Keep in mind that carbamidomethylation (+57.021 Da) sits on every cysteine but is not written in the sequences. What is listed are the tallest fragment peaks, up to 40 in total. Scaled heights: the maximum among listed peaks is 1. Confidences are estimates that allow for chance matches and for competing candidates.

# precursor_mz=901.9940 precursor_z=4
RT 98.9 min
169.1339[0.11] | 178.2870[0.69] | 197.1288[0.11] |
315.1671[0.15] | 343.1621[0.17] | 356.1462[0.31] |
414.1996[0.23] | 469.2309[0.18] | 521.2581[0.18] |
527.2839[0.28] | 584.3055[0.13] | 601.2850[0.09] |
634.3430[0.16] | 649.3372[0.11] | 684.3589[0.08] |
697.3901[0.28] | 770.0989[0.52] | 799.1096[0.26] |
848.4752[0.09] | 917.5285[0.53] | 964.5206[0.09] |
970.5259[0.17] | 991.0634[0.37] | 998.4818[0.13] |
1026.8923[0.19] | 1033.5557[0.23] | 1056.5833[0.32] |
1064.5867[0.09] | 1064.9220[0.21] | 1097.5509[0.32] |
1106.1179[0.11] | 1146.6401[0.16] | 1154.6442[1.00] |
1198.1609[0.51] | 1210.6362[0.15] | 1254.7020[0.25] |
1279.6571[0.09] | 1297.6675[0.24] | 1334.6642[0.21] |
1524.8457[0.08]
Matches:
1. GGDIALGIGDEVLSPVMFPVLHQLLGQTLITTDGK, 0.99
Modified residues: none
Formula: C162H266N40O50S
Theoretical neutral mass: 3603.9222 Da
Matched intensity: 80%
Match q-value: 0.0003
Protein match: Peptidase T (pepT, P65804)
Fragment annotation:
- 169.1339: int PV-CO
- 197.1288: int PV
- 315.1671: a4
- 343.1621: b4
- 414.1996: b5
- 521.2581: y5
- 527.2839: b6
- 584.3055: b7
- 634.3430: y6
- 697.3901: b8
- 770.0989: y21+++
- 799.1096: y22+++
- 848.4752: y8
- 917.5285: y17++
- 991.0634: y18++
- 998.4818: b11
- 1026.8923: y29+++
- 1033.5557: y10
- 1056.5833: y19++
- 1064.5867: y30+++
- 1064.9220: y30+++ iso1
- 1097.5509: b12
- 1106.1179: y20++
- 1146.6401: y11
- 1154.6442: y21++
- 1198.1609: y22++
- 1210.6362: b13
- 1254.7020: y23++
- 1279.6571: b14-H2O
- 1297.6675: b14
- 1524.8457: y14

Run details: Origin (species): Escherichia coli. Experimental condition: fraction: peptide SEC fraction 5. Proteins were cut into peptides with trypsin. For these measurements the instrument was Orbitrap Fusion Lumos and fragmentation was done by HCD.